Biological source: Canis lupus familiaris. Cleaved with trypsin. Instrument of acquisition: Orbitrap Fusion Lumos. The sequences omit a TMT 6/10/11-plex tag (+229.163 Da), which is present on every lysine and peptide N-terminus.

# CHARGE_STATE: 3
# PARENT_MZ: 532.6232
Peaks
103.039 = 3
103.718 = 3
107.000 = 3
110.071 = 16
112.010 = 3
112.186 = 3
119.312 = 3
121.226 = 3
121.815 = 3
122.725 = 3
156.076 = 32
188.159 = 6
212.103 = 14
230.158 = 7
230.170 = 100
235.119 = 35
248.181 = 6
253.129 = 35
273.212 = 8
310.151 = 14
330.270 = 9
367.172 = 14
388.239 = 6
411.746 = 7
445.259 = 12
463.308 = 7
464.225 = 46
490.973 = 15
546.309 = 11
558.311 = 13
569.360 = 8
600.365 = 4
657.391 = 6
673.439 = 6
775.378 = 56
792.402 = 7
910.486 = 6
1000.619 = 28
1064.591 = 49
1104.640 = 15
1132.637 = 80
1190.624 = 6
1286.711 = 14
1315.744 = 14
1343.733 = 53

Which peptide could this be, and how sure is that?
ASGTNDKPGGPH
Match confidence: 99%

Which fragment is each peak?
110.071: H immonium | 156.076: y1 | 212.103: int. PGG | 230.170: whole tag | 235.119: y2-H2O | 253.129: y2 | 273.212: a1 | 310.151: y3 | 367.172: y4 | 388.239: b2 | 445.259: b3 | 464.225: y5 | 546.309: b4 | 558.311: b7-NH3++ | 569.360: int. KPGG | 775.378: b6 | 1104.640: a7 | 1132.637: b7 | 1286.711: b9 | 1315.744: a10 | 1343.733: b10